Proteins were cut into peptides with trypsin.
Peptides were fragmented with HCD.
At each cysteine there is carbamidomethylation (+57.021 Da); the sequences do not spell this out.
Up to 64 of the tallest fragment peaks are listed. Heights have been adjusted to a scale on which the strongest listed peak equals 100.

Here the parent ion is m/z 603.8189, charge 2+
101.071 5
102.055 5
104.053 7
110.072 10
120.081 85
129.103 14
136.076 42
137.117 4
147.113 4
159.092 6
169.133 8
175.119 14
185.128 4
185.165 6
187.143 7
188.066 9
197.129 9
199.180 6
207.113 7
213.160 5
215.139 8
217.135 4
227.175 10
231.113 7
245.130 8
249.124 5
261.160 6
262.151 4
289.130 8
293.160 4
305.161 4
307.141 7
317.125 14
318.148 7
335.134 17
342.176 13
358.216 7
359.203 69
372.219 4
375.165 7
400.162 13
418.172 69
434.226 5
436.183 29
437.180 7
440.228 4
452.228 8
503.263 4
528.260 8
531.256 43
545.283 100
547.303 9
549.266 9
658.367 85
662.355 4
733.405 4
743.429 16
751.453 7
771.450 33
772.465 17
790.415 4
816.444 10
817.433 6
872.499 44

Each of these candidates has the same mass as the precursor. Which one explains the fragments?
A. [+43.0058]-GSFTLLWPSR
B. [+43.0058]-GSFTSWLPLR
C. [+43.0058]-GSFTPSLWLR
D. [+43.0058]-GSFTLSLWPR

Chosen: A ([+43.0058]-GSFTLLWPSR). Matched fragment ions of the b and y series: 12 for A, 6 for B, 6 for C and 8 for D.

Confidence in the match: 99%
Fragment assignments:
* 120.081 = immonium F
* 159.092 = immonium W
* 175.119 = y1
* 187.143 = internal TL-CO
* 188.066 = b2
* 197.129 = internal TL-H2O
* 199.180 = internal LL-CO
* 215.139 = internal TL
* 227.175 = internal LL
* 231.113 = internal FT-H2O
* 249.124 = internal FT
* 262.151 = y2
* 307.141 = a3
* 317.125 = b3-H2O
* 335.134 = b3
* 342.176 = y3-NH3
* 359.203 = y3
* 418.172 = b4-H2O
* 436.183 = b4
* 528.260 = y4-NH3
* 531.256 = b5-H2O
* 545.283 = y4
* 549.266 = b5
* 658.367 = y5
* 662.355 = b6
* 771.450 = y6
* 872.499 = y7